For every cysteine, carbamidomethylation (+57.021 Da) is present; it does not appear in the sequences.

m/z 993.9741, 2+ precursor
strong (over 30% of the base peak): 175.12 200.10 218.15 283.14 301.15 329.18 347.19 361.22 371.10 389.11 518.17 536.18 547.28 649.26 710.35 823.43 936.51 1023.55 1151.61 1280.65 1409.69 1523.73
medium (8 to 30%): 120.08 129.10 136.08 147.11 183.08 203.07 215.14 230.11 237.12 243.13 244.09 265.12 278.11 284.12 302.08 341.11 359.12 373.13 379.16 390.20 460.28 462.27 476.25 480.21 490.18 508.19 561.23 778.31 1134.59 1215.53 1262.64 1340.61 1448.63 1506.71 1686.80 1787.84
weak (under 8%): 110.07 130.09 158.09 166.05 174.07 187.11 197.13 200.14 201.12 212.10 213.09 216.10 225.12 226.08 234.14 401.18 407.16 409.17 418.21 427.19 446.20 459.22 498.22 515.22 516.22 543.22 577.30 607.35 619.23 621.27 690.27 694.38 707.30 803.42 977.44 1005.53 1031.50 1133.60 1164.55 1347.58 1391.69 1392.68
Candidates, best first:
* AQTYNEEQSLIYADSVR | 0.99
Modifications: none | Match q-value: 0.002 | Protein match: ATP-dependent helicase brm (LOC118262304, A0A2H1W267) | Observed mass: 1985.934 Da | Termini: one end was not made by the enzyme
Labelled peaks: 175.12 y(1) +R, 361.22 y(3) +SV, 476.25 y(4) +D, 547.28 y(5) +A, 710.35 y(6) +Y, 823.43 y(7) +I, 936.51 y(8) +L, 1023.55 y(9) +S, 1151.61 y(10) +Q, 1280.65 y(11) +E, 1409.69 y(12) +E, 1523.73 y(13) +N, 1686.80 y(14) +Y, 1787.84 y(15) +T, 200.10 b(2) +AQ, 301.15 b(3) +T, 707.30 b(6) +YNE, 158.09 y(1)-NH3, 459.22 y(4)-NH3, 1005.53 y(9)-H2O, 1133.60 y(10)-H2O, 1134.59 y(10)-NH3, 1262.64 y(11)-H2O, 1391.69 y(12)-H2O, 1506.71 y(13)-NH3, 183.08 b(2)-NH3, 283.14 b(3)-H2O, 284.12 b(3)-NH3, 446.20 b(4)-H2O, 561.23 b(5)-NH3, 690.27 b(6)-NH3, 187.11 internal SV, 201.12 internal SL, 203.07 internal DS, 212.10 internal QT-H2O, 216.10 internal QS, 226.08 internal NE-H2O, 230.11 internal QT, 244.09 internal NE, 278.11 internal YN, 329.18 internal QSL, 373.13 internal NEE, 379.16 internal TYN, 407.16 internal YNE, 136.08 imm Y

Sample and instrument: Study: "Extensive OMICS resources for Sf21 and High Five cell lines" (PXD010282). Species in the dataset: Spodoptera frugiperda and Trichoplusia ni. Recorded for this sample: strain: Sf21; material: cells; extract: tryptic peptides, high pH reversed-phase prefractionated; method: MaxQuant Andromeda peak list, HCD FTMS. Digestion: trypsin. Fragments with a clear isotope pattern were recalculated as singly charged ions.